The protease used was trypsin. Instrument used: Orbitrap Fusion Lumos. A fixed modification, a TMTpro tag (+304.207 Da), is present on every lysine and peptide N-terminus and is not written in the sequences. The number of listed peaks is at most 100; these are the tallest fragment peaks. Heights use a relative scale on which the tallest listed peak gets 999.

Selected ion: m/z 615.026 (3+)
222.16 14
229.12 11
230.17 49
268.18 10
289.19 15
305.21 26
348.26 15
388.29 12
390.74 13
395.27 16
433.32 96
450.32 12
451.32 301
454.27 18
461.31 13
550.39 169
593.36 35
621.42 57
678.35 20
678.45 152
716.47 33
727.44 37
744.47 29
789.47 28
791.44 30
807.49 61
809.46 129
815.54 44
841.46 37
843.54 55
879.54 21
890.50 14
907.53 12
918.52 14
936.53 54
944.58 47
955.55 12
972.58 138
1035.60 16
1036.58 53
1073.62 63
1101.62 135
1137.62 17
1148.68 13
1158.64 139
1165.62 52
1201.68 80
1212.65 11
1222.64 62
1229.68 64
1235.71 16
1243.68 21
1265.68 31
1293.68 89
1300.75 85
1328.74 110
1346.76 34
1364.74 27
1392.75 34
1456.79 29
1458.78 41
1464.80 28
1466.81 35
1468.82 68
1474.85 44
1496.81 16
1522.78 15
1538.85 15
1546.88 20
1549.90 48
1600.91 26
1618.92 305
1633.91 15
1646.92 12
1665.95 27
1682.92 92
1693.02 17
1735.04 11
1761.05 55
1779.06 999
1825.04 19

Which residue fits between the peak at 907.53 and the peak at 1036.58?
The residue mass of glutamate (E) is 129.04, which matches the gap of 129.05.

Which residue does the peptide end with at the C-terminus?
K = lysine.

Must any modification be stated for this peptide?
Yes, the peptide bears oxidation on M2.

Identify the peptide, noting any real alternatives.
RM(ox)SLVEEGAVK [99%]

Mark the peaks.
  451.32 y1
  550.39 y2
  621.42 y3
  678.45 y4
  807.49 y5
  936.53 y6
  1035.60 y7
  1148.68 y8
  1235.71 y9
  461.31 b1
  907.53 b5
  454.27 b5^2+
  1036.58 b6
  1165.62 b7
  1222.64 b8
  1293.68 b9
  1392.75 b10
  789.47 y5-H2O
  918.52 y6-H2O
  1364.74 y10-H2O
  678.35 b3-NH3
  744.47 b4-CH4SO
  791.44 b4-NH3
  843.54 b5-CH4SO
  890.50 b5-NH3
  972.58 b6-CH4SO
  1101.62 b7-CH4SO
  1158.64 b8-CH4SO
  1229.68 b9-CH4SO
  1328.74 b10-CH4SO
  433.32 a1
  879.54 a5
  1137.62 a7
  1265.68 a9
  305.21 cleaved tag